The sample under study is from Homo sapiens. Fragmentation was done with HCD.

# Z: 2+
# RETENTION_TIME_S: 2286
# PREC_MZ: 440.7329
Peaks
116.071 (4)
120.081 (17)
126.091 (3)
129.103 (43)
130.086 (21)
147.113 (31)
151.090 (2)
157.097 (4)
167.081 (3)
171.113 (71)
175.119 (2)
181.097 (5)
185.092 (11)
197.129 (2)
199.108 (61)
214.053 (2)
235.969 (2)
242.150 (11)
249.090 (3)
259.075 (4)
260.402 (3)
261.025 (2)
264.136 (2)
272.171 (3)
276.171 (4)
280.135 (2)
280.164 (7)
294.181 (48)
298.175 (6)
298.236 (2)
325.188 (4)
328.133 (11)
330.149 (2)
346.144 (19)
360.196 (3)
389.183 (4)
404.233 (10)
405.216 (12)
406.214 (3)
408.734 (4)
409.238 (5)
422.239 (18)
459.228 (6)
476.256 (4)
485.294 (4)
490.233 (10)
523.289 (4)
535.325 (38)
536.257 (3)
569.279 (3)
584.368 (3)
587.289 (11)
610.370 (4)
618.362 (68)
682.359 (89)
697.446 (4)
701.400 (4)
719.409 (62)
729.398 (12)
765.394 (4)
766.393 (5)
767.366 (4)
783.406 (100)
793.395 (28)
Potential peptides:
1. PTM[+15.9949]LQFK (99%)
Mods: oxidation on M3 | Formula: C40H65N9O11S | Calculated mass: 879.4524 Da | Mass error: -1.3 ppm | Intensity explained: 84% | Cleavages seen: 6 of 6 | From protein: Cingulin (CGN, Q9P2M7) | Neutral mass: 879.451 Da | Order taken from the database: none
Fragment ions: {"y(1)": 147.11, "y(2)": 294.18, "y(3)": 422.24, "y(4)": 535.33, "y(5)": 682.36, "y(6)": 783.41, "b(2)": 199.11, "b(3)": 346.14, "b(4)": 459.23, "b(5)": 587.29, "y(1)-H2O": 129.10, "y(1)-NH3": 130.09, "y(2)-H2O": 276.17, "y(3)-H2O": 404.23, "y(3)-NH3": 405.22, "y(5)-CH4SO": 618.36, "y(6)-CH4SO": 719.41, "y(6)-H2O": 765.39, "b(2)-H2O": 181.10, "b(3)-H2O": 328.13, "b(5)-CH4SO": 523.29, "b(5)-H2O": 569.28, "a(2)": 171.11, "precursor-CH4SO²⁺": 408.73, "internal-LQ": 242.15, "internal-TM[+15.9949]": 249.09, "internal-M[+15.9949]LQ": 389.18, "internal-TM[+15.9949]LQ": 490.23, "internal-M[+15.9949]LQF": 536.26, "Imm-F": 120.08}